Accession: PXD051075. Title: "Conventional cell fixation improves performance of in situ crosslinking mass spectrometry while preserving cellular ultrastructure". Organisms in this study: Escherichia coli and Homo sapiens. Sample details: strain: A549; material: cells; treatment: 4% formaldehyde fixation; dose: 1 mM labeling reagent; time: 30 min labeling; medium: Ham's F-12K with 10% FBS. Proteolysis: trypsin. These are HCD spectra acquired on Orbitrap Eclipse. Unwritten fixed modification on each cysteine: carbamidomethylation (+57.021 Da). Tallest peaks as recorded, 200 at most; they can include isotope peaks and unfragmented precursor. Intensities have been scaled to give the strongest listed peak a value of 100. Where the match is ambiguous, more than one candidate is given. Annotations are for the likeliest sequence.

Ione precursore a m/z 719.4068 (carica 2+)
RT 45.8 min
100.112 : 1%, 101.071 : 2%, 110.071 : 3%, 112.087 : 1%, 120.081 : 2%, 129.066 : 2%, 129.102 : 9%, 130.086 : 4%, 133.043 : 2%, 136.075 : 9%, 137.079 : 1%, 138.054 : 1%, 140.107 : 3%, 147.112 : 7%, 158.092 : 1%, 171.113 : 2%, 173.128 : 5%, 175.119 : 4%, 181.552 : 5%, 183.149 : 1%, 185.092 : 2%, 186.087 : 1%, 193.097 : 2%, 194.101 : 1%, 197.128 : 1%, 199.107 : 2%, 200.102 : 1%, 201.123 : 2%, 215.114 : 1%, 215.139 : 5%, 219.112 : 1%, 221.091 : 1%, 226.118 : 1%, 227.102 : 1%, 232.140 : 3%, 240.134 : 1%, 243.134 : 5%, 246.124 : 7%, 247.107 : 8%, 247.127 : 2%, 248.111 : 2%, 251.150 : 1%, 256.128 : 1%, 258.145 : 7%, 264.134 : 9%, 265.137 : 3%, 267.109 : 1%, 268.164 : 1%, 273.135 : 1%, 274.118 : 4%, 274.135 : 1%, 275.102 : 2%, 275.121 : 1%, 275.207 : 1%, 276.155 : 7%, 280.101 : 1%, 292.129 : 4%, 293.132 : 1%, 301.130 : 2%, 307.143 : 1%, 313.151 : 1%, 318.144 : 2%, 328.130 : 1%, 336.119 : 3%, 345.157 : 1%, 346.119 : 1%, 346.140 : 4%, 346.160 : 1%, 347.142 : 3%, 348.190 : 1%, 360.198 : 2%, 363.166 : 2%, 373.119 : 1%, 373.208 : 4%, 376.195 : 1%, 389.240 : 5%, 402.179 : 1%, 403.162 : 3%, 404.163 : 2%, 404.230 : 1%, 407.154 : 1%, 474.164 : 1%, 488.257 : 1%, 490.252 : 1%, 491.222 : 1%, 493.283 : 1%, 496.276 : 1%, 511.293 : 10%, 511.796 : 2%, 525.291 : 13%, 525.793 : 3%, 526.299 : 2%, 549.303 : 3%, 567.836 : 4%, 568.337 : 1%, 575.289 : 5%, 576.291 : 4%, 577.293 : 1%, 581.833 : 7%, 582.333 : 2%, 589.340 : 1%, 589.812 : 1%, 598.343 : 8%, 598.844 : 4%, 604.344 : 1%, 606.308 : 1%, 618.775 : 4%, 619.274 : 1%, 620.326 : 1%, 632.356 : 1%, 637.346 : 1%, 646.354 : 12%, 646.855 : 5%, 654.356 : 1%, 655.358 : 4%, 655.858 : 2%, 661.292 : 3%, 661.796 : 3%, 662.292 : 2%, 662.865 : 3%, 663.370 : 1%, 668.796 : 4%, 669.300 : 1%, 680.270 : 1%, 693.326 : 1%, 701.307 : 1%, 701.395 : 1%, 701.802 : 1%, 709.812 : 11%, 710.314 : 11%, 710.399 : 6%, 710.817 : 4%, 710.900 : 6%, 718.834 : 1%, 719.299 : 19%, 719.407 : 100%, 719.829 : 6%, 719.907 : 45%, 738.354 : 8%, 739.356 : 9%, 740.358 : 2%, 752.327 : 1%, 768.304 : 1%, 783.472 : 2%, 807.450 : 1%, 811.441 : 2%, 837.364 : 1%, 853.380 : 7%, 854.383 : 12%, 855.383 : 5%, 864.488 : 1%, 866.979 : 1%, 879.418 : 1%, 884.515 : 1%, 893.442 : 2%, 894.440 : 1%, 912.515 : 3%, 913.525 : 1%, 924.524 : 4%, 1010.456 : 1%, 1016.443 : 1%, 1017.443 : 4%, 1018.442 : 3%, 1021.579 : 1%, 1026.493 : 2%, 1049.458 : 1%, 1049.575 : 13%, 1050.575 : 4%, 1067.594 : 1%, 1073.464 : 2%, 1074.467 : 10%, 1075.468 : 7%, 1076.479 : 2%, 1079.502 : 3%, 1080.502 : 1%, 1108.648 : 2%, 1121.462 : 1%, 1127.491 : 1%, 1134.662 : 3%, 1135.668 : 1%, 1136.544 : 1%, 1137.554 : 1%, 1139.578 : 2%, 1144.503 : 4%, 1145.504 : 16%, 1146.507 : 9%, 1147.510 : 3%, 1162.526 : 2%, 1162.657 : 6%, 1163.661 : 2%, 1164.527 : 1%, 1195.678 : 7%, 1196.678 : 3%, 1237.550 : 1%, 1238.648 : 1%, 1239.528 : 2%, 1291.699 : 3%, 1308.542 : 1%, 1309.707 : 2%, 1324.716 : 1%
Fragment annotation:
- y1, 147.112
- y2, 276.155
- y3, 389.240
- y6, 811.441
- y7, 924.524
- y8, 1108.648
- y9, 1195.678
- y9^2, 598.343
- y10, 1324.716
- y10^2, 662.865
- b2, 243.134
- b6, 783.472
- b7, 912.515
- b8, 1049.575
- b8^2, 525.291
- b9, 1162.657
- b9^2, 581.833
- b10, 1291.699
- b10^2, 646.354
- y1-H2O, 129.102
- y1-NH3, 130.086
- y2-H2O, 258.145
- y9-H2O^2, 589.340
- y10-NH3^2, 654.356
- b4-H2O, 496.276
- b10-H2O^2, 637.346
- a2, 215.139
- a7, 884.515
- a8, 1021.579
- a9, 1134.662
- p-H2O^2, 710.399
- p-NH3^2, 710.900
- p^2, 719.407
- imm(H), 110.071
- imm(R-NH3), 112.087
- b8^2+i, 525.793
- b8^2+2i, 526.299
- b9^2+i, 582.333
- y9^2+i, 598.844
- b10^2+i, 646.855
- y10^2+i, 663.370
- p^2+i, 719.907
- b7+i, 913.525
- b8+i, 1050.575
- a9+i, 1135.668
- b9+i, 1163.661
- y9+i, 1196.678
Top hit: LESK[Propionyl]IREHLEK - fairly confident
Mods: propionylation on K4
Error: +0.2 ppm
Protein match: Keratin, type I cytoskeletal 18 (KRT18, P05783)
Protein's organism: Homo sapiens
Neutral mass: 1436.799 Da
Order not shown by the fragments: none